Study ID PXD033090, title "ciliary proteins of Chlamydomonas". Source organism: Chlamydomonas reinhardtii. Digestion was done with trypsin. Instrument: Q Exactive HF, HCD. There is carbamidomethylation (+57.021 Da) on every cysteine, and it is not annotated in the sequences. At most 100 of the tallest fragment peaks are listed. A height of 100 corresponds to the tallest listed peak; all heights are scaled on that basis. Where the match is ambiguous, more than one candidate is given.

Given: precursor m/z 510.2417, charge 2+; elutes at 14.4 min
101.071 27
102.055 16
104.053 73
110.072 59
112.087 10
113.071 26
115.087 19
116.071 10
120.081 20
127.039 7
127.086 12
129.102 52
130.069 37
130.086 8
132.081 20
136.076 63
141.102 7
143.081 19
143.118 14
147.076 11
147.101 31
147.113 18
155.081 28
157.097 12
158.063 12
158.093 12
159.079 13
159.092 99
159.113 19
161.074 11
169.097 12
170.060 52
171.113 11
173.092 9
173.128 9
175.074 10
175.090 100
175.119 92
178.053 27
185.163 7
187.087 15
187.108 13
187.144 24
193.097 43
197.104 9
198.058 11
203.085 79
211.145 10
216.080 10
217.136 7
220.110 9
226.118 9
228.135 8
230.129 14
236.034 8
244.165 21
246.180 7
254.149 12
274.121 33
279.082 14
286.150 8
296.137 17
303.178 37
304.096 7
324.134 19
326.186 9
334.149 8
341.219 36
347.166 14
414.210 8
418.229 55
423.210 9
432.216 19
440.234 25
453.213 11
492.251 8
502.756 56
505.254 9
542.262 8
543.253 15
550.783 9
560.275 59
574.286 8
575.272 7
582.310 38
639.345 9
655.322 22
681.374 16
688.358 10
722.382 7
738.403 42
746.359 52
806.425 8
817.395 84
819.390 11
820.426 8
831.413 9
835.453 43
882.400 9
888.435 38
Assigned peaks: 101.071 = immonium Q, 102.055 = immonium E, 104.053 = immonium M, 112.087 = immonium R-NH3, 158.093 = y(1)-NH3, 159.092 = immonium W, 175.090 = a(2), 175.119 = y(1), 203.085 = b(2), 274.121 = b(3), 286.150 = y(2)-NH3, 303.178 = y(2), 414.210 = y(3)-H2O, 432.216 = y(3), 543.253 = y(4)-NH3, 560.275 = y(4), 746.359 = y(5), 817.395 = y(6), 888.435 = y(7)
Putative peptide: MAAWQEQR
Certainty: very strong, 99%
Other contenders: nothing close
Modified residues: none; Precursor error: +3.3 ppm; Share of listed intensity explained: 37%; Backbone bonds with an ion: 7 of 7; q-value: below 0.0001; Protein match: Uncharacterized protein (CHLRE_06g272350v5, A0A2K3DNE6); Protein positions: 676-683; Protein's organism: Chlamydomonas reinhardtii; Order not shown by the fragments: none